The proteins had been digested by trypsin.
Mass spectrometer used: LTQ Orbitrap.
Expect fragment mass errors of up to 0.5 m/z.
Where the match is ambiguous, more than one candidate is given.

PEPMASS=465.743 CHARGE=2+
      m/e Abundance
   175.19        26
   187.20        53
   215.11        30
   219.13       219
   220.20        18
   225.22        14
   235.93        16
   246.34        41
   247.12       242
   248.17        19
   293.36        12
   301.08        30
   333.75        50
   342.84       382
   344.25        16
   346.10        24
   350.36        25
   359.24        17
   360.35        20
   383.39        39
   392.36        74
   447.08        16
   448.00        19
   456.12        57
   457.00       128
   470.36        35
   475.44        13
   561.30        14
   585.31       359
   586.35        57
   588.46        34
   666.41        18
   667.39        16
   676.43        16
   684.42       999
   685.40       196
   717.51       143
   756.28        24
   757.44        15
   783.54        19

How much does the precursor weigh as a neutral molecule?
The neutral mass is 929.471 Da, from (m/z − 1.00728) × 2.

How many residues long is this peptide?
Its length is 8 residues.

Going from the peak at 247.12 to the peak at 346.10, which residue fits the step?
The interval measures 98.98 and matches valine (V), residue mass 99.07.

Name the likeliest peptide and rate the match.
FVVDSHAR
Probability: 99%

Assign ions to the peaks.
mz,ion
684.42,y6
342.84,y6^2
585.31,y5
247.12,b2
219.13,a2
457.00,prec-H2O^2
392.36,y7^2
586.35,y5 M+1
246.34,y2
383.39,y3
470.36,y4
175.19,y1
346.10,b3
756.28,b7
757.44,b7 M+1

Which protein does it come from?
DNA replication licensing factor MCM2 (MCM2, Q2R482), residues 729 to 736.

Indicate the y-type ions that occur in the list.
y1, y2, y3, y4, y5, y6 and y7.

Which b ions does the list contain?
b2, b3 and b7.

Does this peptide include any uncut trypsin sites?
Missed cleavages: none.